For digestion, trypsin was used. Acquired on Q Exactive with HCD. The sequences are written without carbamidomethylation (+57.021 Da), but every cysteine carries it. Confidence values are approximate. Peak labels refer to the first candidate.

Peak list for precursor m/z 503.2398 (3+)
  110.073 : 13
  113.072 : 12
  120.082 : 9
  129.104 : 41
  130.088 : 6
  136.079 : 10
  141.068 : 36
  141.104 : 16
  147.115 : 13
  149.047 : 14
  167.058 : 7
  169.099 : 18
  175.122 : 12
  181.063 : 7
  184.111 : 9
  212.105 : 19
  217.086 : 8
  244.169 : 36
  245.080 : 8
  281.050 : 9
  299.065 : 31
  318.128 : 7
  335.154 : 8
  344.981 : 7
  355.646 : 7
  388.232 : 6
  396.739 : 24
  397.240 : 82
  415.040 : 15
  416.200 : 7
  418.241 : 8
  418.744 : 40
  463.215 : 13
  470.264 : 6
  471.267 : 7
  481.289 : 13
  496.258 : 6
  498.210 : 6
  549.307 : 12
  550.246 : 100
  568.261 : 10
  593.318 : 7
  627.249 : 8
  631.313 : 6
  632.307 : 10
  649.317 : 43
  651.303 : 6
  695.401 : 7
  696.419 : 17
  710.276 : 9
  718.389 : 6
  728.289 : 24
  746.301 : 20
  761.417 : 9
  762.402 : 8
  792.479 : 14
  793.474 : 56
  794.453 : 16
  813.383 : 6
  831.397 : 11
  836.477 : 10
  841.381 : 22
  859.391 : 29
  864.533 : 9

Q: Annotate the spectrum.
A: {"175.122": "y1", "335.154": "y2", "463.215": "y3", "550.246": "y4", "649.317": "y5", "762.402": "y6", "245.080": "b2", "746.301": "b6", "859.391": "b7", "318.128": "y2-NH3", "631.313": "y5-H2O", "627.249": "b5-H2O", "728.289": "b6-H2O", "841.381": "b7-H2O", "217.086": "a2", "831.397": "a7"}

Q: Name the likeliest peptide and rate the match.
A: EDDRETLVSQCR
Match confidence: 99%